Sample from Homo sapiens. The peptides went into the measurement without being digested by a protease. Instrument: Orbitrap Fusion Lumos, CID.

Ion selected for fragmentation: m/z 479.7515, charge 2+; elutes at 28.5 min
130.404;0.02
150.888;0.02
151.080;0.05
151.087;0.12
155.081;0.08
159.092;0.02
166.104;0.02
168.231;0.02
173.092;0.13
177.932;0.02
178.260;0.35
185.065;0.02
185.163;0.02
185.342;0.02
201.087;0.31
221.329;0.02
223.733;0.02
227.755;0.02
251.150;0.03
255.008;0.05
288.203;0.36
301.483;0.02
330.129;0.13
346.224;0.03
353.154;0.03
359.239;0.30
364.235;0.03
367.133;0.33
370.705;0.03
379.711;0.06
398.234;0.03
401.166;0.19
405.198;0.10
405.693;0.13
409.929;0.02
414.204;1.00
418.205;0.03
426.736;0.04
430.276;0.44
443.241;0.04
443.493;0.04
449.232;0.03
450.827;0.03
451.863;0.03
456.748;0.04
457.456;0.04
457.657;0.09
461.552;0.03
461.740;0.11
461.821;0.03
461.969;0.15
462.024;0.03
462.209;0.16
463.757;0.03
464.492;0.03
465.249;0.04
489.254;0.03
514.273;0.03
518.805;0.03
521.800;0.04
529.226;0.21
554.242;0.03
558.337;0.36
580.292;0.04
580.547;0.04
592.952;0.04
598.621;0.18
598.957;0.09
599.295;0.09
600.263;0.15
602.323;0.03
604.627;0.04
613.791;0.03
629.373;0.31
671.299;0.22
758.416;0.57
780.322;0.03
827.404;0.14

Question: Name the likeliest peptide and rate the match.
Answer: AEEAQAARL
ID confidence: 99%
Could also be: none in contention

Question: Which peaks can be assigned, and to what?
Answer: 173.092 -> a2; 201.087 -> b2; 288.203 -> y2; 330.129 -> b3; 359.239 -> y3; 370.705 -> y7-18(2+); 379.711 -> y7(2+); 401.166 -> b4; 405.198 -> b8-18(2+); 405.693 -> b8-17(2+); 414.204 -> b8(2+); 430.276 -> y4; 529.226 -> b5; 558.337 -> y5; 600.263 -> b6; 629.373 -> y6; 671.299 -> b7; 758.416 -> y7; 827.404 -> b8

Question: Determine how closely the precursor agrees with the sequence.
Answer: By calculation the m/z is 479.7513, which means an error of +0.5 ppm.

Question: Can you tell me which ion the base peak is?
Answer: The signal at m/z 414.204 corresponds to b8(2+), namely the first 8 residues (AEEAQAAR), charge 2+.

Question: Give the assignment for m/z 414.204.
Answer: Peak m/z 414.204 -> b8(2+): the first 8 residues (AEEAQAAR), charge 2+.